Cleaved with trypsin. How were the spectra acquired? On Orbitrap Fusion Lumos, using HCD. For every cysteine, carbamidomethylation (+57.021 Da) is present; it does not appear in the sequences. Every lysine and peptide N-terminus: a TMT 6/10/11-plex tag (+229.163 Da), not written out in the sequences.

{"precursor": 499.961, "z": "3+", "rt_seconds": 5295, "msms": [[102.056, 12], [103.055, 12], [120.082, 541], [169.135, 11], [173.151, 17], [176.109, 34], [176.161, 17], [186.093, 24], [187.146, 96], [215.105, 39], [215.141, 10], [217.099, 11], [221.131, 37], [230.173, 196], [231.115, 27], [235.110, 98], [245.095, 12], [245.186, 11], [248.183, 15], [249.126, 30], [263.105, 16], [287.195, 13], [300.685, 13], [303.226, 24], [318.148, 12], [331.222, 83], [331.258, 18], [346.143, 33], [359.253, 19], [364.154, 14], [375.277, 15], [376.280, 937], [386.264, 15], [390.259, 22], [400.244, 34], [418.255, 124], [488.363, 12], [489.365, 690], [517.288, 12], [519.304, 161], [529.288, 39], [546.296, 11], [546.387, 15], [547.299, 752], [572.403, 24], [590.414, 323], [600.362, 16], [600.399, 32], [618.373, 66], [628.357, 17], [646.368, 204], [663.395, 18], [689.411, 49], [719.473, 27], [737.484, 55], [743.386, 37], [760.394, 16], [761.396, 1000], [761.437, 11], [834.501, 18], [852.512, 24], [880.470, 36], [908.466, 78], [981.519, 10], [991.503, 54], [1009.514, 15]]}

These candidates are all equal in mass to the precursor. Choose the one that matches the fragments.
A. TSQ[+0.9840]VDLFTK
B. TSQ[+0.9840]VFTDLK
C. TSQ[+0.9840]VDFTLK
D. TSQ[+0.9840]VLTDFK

C - TSQ[+0.9840]VDFTLK. Matched b and y ion counts: 8 for A, 9 for B, 13 for C and 6 for D.

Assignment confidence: 99%
Annotated peaks: 120.08 = imm F, 187.15 = int TL-CO, 215.11 = int VD, 215.14 = int TL, 221.13 = int FT-CO, 230.17 = intact tag, 231.12 = int FT-H2O, 235.11 = int DF-CO, 245.19 = y2++, 249.13 = int FT, 263.11 = int DF, 287.20 = y3-NH3++, 303.23 = a1, 331.22 = b1, 346.14 = int DFT-H2O, 359.25 = y1-NH3, 364.15 = int DFT, 376.28 = y1, 390.26 = a2, 400.24 = b2-H2O, 418.26 = b2, 489.37 = y2, 519.30 = a3, 529.29 = b3-H2O, 547.30 = b3, 572.40 = y3-H2O, 590.41 = y3, 618.37 = a4, 628.36 = b4-H2O, 646.37 = b4, 719.47 = y4-H2O, 737.48 = y4, 743.39 = b5-H2O, 761.40 = b5, 834.50 = y5-H2O, 852.51 = y5, 880.47 = a6, 908.47 = b6, 981.52 = a7, 991.50 = b7-H2O, 1009.51 = b7